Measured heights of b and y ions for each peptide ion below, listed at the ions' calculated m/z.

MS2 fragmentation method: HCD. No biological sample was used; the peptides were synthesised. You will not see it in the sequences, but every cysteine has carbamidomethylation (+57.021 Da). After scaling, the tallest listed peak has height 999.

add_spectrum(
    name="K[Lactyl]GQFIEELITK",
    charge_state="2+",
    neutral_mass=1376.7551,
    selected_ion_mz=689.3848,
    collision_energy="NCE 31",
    masses=[147.11, 248.16, 258.14, 302.19, 361.24, 386.20, 474.33, 533.27, 565.81, 603.37, 616.33, 646.36, 732.41, 775.40, 845.50, 904.44, 992.57, 1017.53, 1120.62, 1177.65],
    heights=[658, 874, 879, 16, 346, 999, 249, 350, 54, 400, 124, 124, 944, 62, 612, 285, 897, 32, 339, 610],
    label=["y1", "y2", "b2", "y5^2+", "y3", "b3", "y4", "b4", "b9^2+", "y5", "b10^2+", "b5", "y6", "b6", "y7", "b7", "y8", "b8", "y9", "y10"]
)

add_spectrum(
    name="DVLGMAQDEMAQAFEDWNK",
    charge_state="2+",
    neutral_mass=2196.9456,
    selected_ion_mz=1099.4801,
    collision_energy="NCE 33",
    masses=[147.11, 215.10, 261.16, 328.19, 385.21, 447.24, 516.25, 562.26, 587.29, 691.30, 715.34, 830.37, 838.37, 909.41, 959.41, 1037.47, 1090.45, 1108.51, 1161.49, 1239.55, 1368.59, 1483.62, 1611.67, 1682.71, 1813.75, 1870.77],
    heights=[111, 806, 582, 316, 999, 624, 258, 679, 151, 534, 41, 52, 649, 859, 86, 300, 29, 660, 29, 327, 232, 412, 147, 238, 31, 63],
    label=["y1", "b2", "y2", "b3", "b4", "y3", "b5", "y4", "b6", "y5", "b7", "b8", "y6", "y7", "b9", "y8", "b10", "y9", "b11", "y10", "y11", "y12", "y13", "y14", "y15", "y16"]
)

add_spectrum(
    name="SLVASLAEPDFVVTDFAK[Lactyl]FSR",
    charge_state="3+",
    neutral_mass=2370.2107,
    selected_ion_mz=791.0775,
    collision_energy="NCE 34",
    masses=[175.12, 201.12, 262.15, 300.19, 371.23, 409.22, 414.22, 458.26, 571.34, 609.34, 642.38, 680.37, 771.42, 827.44, 942.47, 982.01, 983.50, 1043.52, 1130.57, 1142.58, 1142.60, 1229.64, 1241.65, 1388.72, 1503.75, 1600.80],
    heights=[188, 534, 135, 257, 73, 239, 39, 37, 39, 299, 47, 340, 109, 599, 423, 235, 23, 999, 64, 672, 672, 24, 169, 55, 31, 159],
    label=["y1", "b2", "y2", "b3", "b4", "y3", "y6^2+", "b5", "b6", "y4", "b7", "y5", "b8", "y6", "y7", "b18^2+", "b10", "y8", "b11", "y9", "y20^2+", "b12", "y10", "y11", "y12", "y13"]
)

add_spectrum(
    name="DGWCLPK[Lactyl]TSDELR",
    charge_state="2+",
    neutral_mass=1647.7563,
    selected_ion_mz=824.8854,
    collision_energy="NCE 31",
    masses=[173.06, 175.12, 288.20, 359.14, 417.25, 509.26, 515.74, 565.81, 619.30, 720.35, 767.37, 920.47, 1017.52, 1130.61],
    heights=[12, 221, 86, 149, 74, 168, 3, 11, 52, 49, 18, 61, 999, 172],
    label=["b2", "y1", "y2", "b3", "y3", "y8^2+", "b8^2+", "y9^2+", "y5", "y6", "y12^2+", "y7", "y8", "y9"]
)

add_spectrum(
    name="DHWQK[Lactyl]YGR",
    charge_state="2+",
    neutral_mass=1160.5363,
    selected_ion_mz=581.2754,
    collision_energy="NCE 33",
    masses=[175.12, 232.14, 253.09, 395.20, 439.17, 523.76, 567.23, 595.32, 723.38, 767.35, 909.46],
    heights=[108, 63, 883, 146, 193, 151, 40, 212, 462, 32, 999],
    label=["y1", "y2", "b2", "y3", "b3", "y7^2+", "b4", "y4", "y5", "b5", "y6"]
)

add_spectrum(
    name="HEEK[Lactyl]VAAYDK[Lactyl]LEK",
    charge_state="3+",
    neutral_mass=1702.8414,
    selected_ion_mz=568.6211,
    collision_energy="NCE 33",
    masses=[147.11, 267.11, 276.16, 298.64, 348.17, 383.69, 389.24, 396.15, 419.21, 434.23, 589.36, 596.27, 695.34, 704.38, 766.37, 837.41, 867.45, 938.48, 1009.52, 1108.59, 1115.50],
    heights=[162, 297, 101, 379, 152, 105, 140, 162, 13, 99, 245, 999, 698, 546, 331, 188, 734, 628, 469, 14, 25],
    label=["y1", "b2", "y2", "b4^2+", "b5^2+", "b6^2+", "y3", "b3", "b7^2+", "y6^2+", "y4", "b4", "b5", "y5", "b6", "b7", "y6", "y7", "y8", "y9", "b9"]
)

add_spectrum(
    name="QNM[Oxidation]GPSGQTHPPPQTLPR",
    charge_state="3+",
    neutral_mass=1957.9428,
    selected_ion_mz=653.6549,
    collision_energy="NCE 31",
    masses=[175.12, 243.11, 272.17, 356.21, 385.26, 390.14, 404.74, 453.26, 486.30, 521.79, 572.32, 576.25, 664.86, 708.37, 711.41, 756.90, 785.41, 808.47, 816.33, 858.93, 905.52, 915.95, 1042.58, 1054.44, 1143.63],
    heights=[163, 158, 83, 113, 56, 44, 211, 791, 19, 20, 86, 8, 167, 30, 110, 372, 420, 196, 10, 117, 999, 28, 68, 16, 10],
    label=["y1", "b2", "y2", "y6^2+", "y3", "b3", "y7^2+", "y8^2+", "y4", "y9^2+", "y10^2+", "b11^2+", "y12^2+", "y13^2+", "y6", "y14^2+", "y15^2+", "y7", "b8", "y16^2+", "y8", "y17^2+", "y9", "b10", "y10"]
)

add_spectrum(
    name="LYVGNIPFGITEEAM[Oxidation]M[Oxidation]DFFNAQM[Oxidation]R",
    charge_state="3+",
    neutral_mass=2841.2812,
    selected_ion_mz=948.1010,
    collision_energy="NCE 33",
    masses=[175.12, 277.15, 322.15, 450.21, 521.25, 635.29, 660.37, 782.36, 834.33, 961.51, 1044.46, 1091.97, 1191.49],
    heights=[999, 481, 194, 144, 205, 395, 307, 240, 145, 234, 418, 116, 150],
    label=["y1", "b2", "y2", "y3", "y4", "y5", "b6", "y6", "y13^2+", "b9", "y8", "y18^2+", "y9"]
)

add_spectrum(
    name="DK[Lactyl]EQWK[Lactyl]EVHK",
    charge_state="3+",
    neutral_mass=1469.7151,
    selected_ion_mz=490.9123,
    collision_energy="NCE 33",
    masses=[147.11, 284.17, 316.15, 356.70, 383.24, 445.19, 449.74, 512.28, 573.25, 712.40, 759.33, 898.48],
    heights=[988, 843, 790, 107, 446, 495, 162, 999, 217, 896, 119, 578],
    label=["y1", "y2", "b2", "y5^2+", "y3", "b3", "y6^2+", "y4", "b4", "y5", "b5", "y6"]
)

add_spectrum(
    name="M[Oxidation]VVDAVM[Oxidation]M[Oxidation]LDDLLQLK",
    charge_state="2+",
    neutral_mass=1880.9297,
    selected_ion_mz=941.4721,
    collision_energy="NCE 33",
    masses=[147.11, 247.11, 260.20, 346.18, 388.26, 461.21, 501.34, 532.24, 614.42, 626.32, 631.31, 729.45, 844.48, 957.56, 1104.60, 1251.63, 1350.70, 1536.76],
    heights=[283, 999, 303, 865, 320, 304, 327, 316, 241, 75, 122, 175, 284, 183, 135, 175, 62, 109],
    label=["y1", "b2", "y2", "b3", "y3", "b4", "y4", "b5", "y5", "y10^2+", "b6", "y6", "y7", "y8", "y9", "y10", "y11", "y13"]
)

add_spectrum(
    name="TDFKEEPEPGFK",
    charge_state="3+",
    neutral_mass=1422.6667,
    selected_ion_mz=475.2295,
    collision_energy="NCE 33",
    masses=[147.11, 217.08, 224.63, 294.18, 337.68, 351.20, 364.15, 375.67, 424.20, 448.26, 492.25, 530.77, 604.30, 621.29, 639.29, 661.82, 674.35, 750.33, 803.39, 847.38, 932.44, 976.43, 1060.53],
    heights=[154, 216, 114, 147, 51, 177, 24, 12, 13, 999, 15, 77, 33, 70, 6, 15, 210, 162, 49, 17, 183, 16, 27],
    label=["y1", "b2", "y4^2+", "y2", "y6^2+", "y3", "b3", "b6^2+", "b7^2+", "y4", "b4", "y9^2+", "y10^2+", "b5", "b11^2+", "y11^2+", "y6", "b6", "y7", "b7", "y8", "b8", "y9"]
)

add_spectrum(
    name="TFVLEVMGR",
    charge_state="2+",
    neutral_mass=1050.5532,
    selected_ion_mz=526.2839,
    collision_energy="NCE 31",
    masses=[175.12, 231.63, 232.14, 249.12, 296.15, 348.19, 352.69, 363.18, 462.25, 590.32, 591.29, 704.38, 803.44, 820.43, 950.51],
    heights=[382, 6, 77, 999, 45, 283, 13, 129, 320, 26, 559, 998, 827, 13, 21],
    label=["y1", "y4^2+", "y2", "b2", "y5^2+", "b3", "y6^2+", "y3", "y4", "b5", "y5", "y6", "y7", "b7", "y8"]
)

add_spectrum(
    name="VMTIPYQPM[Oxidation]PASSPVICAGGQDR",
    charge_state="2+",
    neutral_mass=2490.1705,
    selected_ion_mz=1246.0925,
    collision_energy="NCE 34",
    masses=[175.12, 231.12, 290.15, 332.16, 418.20, 445.25, 475.23, 532.25, 603.28],
    heights=[383, 830, 67, 999, 44, 72, 114, 191, 223],
    label=["y1", "b2", "y2", "b3", "y3", "b4", "y4", "y5", "y6"]
)